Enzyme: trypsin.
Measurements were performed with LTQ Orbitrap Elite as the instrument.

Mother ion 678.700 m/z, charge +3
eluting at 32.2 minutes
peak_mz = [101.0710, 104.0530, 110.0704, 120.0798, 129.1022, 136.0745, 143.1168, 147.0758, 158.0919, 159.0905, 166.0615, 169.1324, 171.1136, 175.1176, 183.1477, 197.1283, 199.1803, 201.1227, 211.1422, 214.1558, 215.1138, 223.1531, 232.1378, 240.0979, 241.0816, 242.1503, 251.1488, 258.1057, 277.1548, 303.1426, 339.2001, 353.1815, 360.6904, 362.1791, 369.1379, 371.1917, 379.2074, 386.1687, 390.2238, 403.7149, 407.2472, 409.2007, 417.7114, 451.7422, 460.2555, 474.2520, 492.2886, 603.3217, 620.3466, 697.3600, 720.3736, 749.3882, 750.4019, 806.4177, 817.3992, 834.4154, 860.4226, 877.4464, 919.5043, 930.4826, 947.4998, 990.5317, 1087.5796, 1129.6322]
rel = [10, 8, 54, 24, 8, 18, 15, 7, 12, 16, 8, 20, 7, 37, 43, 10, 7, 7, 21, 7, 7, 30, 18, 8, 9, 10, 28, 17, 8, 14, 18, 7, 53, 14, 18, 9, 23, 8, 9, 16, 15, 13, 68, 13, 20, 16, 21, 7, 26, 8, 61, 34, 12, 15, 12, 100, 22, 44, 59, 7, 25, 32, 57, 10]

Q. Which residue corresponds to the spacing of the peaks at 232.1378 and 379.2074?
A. The gap comes to 147.0696. The residue that fits is phenylalanine (F), residue mass 147.0684.

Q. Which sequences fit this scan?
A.
1. HLRPTDNLPLQEQLFGR | 99%

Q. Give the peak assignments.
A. 101.0710 (Imm-Q) | 110.0704 (Imm-H) | 120.0798 (Imm-F) | 158.0919 (y1-NH3) | 175.1176 (y1) | 183.1477 (internal LP-CO) | 211.1422 (internal LP) | 215.1138 (y2-NH3) | 223.1531 (a2) | 232.1378 (y2) | 240.0979 (internal QE-H2O) | 242.1503 (internal LQ) | 251.1488 (b2) | 258.1057 (internal QE) | 339.2001 (internal PLQ) | 353.1815 (internal LQE-H2O) | 360.6904 (b6²⁺) | 362.1791 (y3-NH3) | 371.1917 (internal LQE) | 379.2074 (y3) | 390.2238 (b3-NH3) | 407.2472 (b3) | 409.2007 (b7-NH3²⁺) | 417.7114 (b7²⁺) | 474.2520 (b8²⁺) | 492.2886 (y4) | 603.3217 (y5-NH3) | 620.3466 (y5) | 720.3736 (b6) | 749.3882 (y6) | 806.4177 (a7) | 834.4154 (b7) | 860.4226 (y7-NH3) | 877.4464 (y7) | 919.5043 (a8) | 930.4826 (b16²⁺) | 947.4998 (b8) | 990.5317 (y8) | 1087.5796 (y9)